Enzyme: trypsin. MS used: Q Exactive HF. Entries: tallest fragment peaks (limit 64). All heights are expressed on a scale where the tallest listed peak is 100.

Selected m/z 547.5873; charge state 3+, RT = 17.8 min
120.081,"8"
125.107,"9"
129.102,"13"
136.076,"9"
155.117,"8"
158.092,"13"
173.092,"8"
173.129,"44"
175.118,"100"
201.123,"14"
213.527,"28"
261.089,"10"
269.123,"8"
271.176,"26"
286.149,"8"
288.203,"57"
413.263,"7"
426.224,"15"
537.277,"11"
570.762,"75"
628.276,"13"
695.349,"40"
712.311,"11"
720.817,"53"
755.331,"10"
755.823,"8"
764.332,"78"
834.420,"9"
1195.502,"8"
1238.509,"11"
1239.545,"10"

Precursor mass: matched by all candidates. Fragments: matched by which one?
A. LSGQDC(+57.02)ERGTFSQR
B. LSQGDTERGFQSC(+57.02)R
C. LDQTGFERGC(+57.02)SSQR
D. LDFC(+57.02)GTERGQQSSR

A, sequence LSGQDC(+57.02)ERGTFSQR.

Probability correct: 99%
Peaks accounted for: 120.081 [imm. F], 158.092 [y1-NH3], 173.129 [a2], 175.118 [y1], 201.123 [b2], 286.149 [y2-NH3], 426.224 [y7²⁺], 537.277 [y4], 570.762 [y9²⁺], 628.276 [y10²⁺], 695.349 [y6], 720.817 [y12²⁺], 755.331 [y13-H2O²⁺], 755.823 [y13-NH3²⁺], 764.332 [y13²⁺], 834.420 [y7-NH3], 1238.509 [y10-NH3]